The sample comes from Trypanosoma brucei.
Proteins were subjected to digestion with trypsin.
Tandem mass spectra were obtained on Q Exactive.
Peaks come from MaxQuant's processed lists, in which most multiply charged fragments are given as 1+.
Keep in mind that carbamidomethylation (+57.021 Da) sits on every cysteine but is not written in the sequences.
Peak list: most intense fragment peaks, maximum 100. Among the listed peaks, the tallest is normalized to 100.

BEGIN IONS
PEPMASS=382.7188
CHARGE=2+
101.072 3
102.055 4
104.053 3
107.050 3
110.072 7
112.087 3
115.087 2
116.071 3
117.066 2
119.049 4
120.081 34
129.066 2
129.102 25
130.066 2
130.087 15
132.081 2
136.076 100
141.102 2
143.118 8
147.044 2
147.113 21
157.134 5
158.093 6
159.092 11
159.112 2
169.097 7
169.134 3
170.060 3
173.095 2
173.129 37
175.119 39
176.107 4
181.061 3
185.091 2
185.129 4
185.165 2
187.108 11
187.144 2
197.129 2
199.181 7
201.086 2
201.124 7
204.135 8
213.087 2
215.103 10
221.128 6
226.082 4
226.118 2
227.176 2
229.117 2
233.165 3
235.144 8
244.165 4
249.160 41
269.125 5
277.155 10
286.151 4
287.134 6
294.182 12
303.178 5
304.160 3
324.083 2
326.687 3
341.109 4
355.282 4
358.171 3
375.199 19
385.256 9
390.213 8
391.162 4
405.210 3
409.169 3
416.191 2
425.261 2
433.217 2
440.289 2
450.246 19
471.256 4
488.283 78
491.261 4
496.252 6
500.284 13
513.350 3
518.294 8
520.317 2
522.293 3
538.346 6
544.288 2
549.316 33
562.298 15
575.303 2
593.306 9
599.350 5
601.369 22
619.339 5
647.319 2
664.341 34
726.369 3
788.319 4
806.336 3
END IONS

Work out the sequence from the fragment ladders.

A neutral mass of 763.423 Da follows from the precursor at m/z 382.7188 with charge 2+.

y series (read from the C-terminus; start 19.018, water plus a proton):
y1 147.113: +128.095 = K
y2 204.135: +57.022 = G
y4 375.199: +171.064 = a gap, perhaps G + N
y5 488.283: +113.084 = L/I
y6 601.369: +113.086 = L/I
Gap between the last y ion and the whole peptide (MH+): 163.06 = Y

From these steps alone: YLL<gap 171.064>GK. Leu and Ile weigh the same, so both are written L.

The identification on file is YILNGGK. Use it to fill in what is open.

171.064: NG, 171.064 by calculation
The peptide's calculated mass is 763.423 Da.

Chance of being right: 95%
Peaks accounted for:
ion	m/z
y1-H2O	129.102
y1-NH3	130.087
immonium Y	136.076
y1	147.113
y2-NH3	187.108
y2	204.135
a2	249.160
b2	277.155
y4-NH3	358.171
y4	375.199
y5-NH3	471.256
y5	488.283
y6	601.369